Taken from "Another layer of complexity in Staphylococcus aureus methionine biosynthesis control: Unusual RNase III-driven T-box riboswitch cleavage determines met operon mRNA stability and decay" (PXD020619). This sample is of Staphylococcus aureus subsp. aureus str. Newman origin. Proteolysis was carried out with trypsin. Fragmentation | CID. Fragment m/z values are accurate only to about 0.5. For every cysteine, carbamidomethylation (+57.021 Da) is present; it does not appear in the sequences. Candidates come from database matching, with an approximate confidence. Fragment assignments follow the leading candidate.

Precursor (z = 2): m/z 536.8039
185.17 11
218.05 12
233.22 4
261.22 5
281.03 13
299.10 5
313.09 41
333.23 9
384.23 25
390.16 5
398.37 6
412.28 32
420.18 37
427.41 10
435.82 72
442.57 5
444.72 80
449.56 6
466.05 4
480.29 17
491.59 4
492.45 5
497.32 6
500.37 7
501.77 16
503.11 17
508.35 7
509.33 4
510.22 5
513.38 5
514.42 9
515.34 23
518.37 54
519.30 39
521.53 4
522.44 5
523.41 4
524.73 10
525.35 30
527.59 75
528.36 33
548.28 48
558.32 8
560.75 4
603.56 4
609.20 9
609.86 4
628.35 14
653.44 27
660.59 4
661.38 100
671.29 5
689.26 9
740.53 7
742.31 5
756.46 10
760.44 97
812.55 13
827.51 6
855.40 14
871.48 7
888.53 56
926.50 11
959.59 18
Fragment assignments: y2 218.05; y3 333.23; y4 420.18; y5 548.28; y6 661.38; y7 760.44; y8 888.53; y8²⁺ 444.72; y9 959.59; y9²⁺ 480.29; b2 185.17; b3 313.09; b4 412.28; b5 525.35; b6 653.44; b7 740.53; b8 855.40; b9 926.50; y8-NH3 871.48; b5-NH3 508.35; a4 384.23; a5 497.32; a8 827.51; p-H2O²⁺ 527.59
Candidate: IAQVLQSDAK - high
Molecular formula: C46H81N13O16
Precursor mass error: +0.8 ppm
Matched intensity: 62%
Bonds covered: 9 of 9
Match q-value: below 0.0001
Organism: Staphylococcus aureus
Precursor neutral mass: 1071.593 Da
Order taken from the database: none